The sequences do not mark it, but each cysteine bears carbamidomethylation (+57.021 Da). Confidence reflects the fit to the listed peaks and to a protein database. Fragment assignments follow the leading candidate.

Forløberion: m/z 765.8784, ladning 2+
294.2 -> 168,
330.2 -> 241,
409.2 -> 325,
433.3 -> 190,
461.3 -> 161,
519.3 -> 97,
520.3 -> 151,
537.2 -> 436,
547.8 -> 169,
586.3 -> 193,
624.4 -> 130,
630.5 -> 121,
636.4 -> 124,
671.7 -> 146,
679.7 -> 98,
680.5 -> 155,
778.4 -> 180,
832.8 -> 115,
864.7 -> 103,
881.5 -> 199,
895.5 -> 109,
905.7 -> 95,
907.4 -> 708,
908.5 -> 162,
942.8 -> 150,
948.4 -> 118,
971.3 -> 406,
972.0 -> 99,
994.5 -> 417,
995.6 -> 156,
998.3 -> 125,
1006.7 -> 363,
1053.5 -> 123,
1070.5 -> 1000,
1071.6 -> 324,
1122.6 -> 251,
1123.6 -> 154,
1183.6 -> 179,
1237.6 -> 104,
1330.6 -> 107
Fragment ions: y(2) 294.2 | b(3)-H2O 330.2 | y(3) 409.2 | a(4) 433.3 | b(4) 461.3 | y(4)-H2O 519.3 | y(4)-NH3 520.3 | y(4) 537.2 | b(5) 624.4 | y(6) 778.4 | b(7) 881.5 | y(7) 907.4 | y(7) isotope 908.5 | b(8) 994.5 | b(8) isotope 995.6 | y(8)-NH3 1053.5 | y(8) 1070.5 | y(8) isotope 1071.6 | b(9) 1122.6 | b(9) isotope 1123.6 | y(9) 1183.6 | b(10) 1237.6 | y(10) 1330.6
Best hit: VTFIYEQIQDM(ox)K (prob. 99%)
Modifications: oxidation on M11 | Formula: C69H107N15O22S | Calculated monoisotopic mass: 1529.7436 Da | Bonds covered: 9 of 11 | Protein: Deoxyribodipyrimidine photolyase-class I (phr, Q6ML17) | Location: 53-64 | Organism: Bdellovibrio bacteriovorus | Observed mass: 1529.742 Da | Order not shown by the fragments: V1-T2, M11-K12

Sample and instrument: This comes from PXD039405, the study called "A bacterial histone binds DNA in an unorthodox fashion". The sample: organism: Bdellovibrio bacteriovorus; material: cells; extract: sucrose gradient top fraction (soluble cytosolic proteins); method: LTQ Orbitrap Velos, CID, 120 min stepped gradient. The proteins were cleaved with trypsin. Fragmentation mode: CID. Fragments were measured at unit resolution, so match them within 0.5 m/z.